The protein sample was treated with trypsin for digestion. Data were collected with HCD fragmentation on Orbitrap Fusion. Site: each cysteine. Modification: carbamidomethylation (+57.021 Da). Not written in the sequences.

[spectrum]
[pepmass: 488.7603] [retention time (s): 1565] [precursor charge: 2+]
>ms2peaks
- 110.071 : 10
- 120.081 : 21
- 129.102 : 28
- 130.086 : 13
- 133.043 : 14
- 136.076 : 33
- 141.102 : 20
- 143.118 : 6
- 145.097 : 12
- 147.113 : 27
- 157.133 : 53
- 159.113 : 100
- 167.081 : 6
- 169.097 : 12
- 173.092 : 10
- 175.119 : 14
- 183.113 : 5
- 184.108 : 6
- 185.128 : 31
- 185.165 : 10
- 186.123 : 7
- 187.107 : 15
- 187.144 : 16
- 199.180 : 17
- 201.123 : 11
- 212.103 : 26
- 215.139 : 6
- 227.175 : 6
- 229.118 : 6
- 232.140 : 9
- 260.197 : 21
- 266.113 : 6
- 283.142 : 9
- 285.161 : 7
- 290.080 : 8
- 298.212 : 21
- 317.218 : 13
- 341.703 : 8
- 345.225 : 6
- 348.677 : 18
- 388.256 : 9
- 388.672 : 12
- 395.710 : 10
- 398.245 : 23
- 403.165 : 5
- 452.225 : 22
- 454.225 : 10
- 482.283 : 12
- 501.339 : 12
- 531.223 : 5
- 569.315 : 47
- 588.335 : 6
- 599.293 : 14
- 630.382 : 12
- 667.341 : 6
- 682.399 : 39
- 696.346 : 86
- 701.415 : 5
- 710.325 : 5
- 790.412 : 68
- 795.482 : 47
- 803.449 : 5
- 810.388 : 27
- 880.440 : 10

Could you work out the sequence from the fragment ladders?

The precursor at m/z 488.7603, charge 2+, has a neutral mass of 975.506 Da.

y series read C-terminus first; origin at water plus a proton (19.018):
y1 147.113: +128.095 = K
y2 260.197: +113.084 = L/I
y3 317.218: +57.021 = G
y4 388.256: +71.038 = A
y5 501.339: +113.083 = L/I
y6 630.382: +129.043 = E
y7 790.412: +160.030 = C(+57.02)
From the last y ion up to MH+: 186.10 = maybe S + V; order not shown

These steps get as far as (186.10 Da)CELAGLK, leaving the gaps open. Leu and Ile weigh the same, so both are written L.

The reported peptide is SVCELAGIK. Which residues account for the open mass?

- SV: calculated 186.100, observed 186.10
Total: 975.506 Da calculated, 975.506 Da from the precursor.

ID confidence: confident, 99%
What each peak is: 129.102 = y1-H2O; 130.086 = y1-NH3; 133.043 = immonium C(cam); 147.113 = y1; 159.113 = a2; 169.097 = b2-H2O; 187.107 = b2; 260.197 = y2; 317.218 = y3; 388.256 = y4; 395.710 = y7++; 403.165 = CEL internal; 501.339 = y5; 630.382 = y6; 790.412 = y7
Apparently also in the isolation window: APNPFGYGR/2 at m/z 489.74, with 175.119 = y1; 232.140 = y2; 283.142 = b3; 452.225 = y4; 599.293 = y5; 696.346 = y6; 810.388 = y7